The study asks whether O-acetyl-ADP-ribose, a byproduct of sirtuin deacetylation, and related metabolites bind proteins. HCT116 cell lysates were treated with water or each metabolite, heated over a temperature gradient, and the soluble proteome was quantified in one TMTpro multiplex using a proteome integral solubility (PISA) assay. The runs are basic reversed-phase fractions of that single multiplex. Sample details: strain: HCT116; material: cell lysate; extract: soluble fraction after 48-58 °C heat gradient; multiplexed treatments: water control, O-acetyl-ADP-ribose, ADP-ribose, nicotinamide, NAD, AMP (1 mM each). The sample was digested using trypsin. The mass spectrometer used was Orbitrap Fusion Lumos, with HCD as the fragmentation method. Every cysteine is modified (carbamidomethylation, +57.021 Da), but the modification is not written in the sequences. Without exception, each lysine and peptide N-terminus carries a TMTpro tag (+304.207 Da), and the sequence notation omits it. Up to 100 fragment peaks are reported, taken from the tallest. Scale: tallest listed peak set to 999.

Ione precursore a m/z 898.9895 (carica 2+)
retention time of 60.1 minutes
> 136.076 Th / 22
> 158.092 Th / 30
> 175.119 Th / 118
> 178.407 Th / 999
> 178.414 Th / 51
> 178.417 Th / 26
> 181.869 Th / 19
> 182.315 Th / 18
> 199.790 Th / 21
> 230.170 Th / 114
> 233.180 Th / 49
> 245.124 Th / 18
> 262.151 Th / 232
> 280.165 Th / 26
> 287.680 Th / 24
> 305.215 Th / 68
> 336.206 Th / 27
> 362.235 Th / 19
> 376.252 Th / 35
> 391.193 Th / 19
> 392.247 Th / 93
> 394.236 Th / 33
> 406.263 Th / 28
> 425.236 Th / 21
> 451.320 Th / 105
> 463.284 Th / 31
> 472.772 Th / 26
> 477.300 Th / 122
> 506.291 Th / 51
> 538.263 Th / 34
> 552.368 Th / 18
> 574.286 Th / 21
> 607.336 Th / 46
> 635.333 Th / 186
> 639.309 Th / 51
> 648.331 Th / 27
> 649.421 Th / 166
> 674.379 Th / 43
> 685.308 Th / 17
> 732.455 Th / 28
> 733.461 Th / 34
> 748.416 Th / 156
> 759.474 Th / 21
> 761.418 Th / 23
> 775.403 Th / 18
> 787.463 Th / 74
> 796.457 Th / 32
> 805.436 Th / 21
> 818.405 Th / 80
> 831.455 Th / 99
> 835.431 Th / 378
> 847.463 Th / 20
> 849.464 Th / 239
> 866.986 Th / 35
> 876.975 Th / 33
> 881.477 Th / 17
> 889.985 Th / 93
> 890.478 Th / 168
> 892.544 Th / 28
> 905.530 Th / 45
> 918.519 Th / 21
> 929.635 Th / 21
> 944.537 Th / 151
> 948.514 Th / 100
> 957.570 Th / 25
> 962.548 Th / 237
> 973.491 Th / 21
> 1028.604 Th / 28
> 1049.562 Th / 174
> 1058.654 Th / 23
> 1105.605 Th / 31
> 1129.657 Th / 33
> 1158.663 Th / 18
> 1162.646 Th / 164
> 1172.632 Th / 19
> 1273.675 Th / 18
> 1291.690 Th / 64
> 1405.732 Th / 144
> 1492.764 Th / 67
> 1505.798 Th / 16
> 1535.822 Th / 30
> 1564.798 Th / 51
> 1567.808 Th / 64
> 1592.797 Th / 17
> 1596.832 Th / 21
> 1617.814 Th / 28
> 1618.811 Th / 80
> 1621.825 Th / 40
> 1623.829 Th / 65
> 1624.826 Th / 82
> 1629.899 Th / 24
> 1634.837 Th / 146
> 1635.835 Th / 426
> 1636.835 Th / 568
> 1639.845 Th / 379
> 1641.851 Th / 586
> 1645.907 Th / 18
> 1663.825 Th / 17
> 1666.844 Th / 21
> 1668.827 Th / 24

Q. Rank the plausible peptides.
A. SNEITIPVTFESR (confidence 99%)

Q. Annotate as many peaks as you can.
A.
835.431 y7
849.464 b5
962.548 b6
262.151 y2
635.333 b3
1049.562 y9
890.478 precursor-NH3 2+
1162.646 y10
748.416 b4
944.537 b6-H2O
1405.732 y12
175.119 y1
948.514 y8
831.455 b5-H2O
889.985 precursor-H2O 2+
392.247 b1
818.405 y7-NH3
305.215 tag ion
1291.690 y11
639.309 y5
506.291 b2
607.336 a3
538.263 y4
1535.822 b11
158.092 y1-NH3
574.286 PVTFE internal
391.193 y3
1273.675 y11-H2O
245.124 y2-NH3
1158.663 b8